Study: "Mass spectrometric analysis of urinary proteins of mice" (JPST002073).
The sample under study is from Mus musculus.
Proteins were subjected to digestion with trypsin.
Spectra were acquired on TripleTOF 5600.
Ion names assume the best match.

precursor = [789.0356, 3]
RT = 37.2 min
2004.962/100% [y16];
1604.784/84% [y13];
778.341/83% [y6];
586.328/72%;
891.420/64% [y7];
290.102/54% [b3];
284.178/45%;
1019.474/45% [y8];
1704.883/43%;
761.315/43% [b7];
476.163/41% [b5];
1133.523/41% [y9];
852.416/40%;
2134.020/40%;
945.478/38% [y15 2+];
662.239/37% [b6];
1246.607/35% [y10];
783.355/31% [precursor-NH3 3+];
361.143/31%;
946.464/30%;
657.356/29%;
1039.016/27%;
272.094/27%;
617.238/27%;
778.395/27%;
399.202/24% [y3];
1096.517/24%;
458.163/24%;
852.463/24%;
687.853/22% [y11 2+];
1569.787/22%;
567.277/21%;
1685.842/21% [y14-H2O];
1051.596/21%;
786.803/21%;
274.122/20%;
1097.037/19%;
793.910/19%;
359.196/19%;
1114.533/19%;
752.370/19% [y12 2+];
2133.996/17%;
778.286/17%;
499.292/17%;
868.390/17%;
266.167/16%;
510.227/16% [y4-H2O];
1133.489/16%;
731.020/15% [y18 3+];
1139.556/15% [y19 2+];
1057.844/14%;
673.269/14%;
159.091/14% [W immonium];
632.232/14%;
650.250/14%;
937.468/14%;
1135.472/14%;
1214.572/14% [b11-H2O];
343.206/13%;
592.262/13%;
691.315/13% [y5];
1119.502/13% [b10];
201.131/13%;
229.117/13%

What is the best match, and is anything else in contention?
SSDADWVTEKLNQISYEDHK
How sure: confident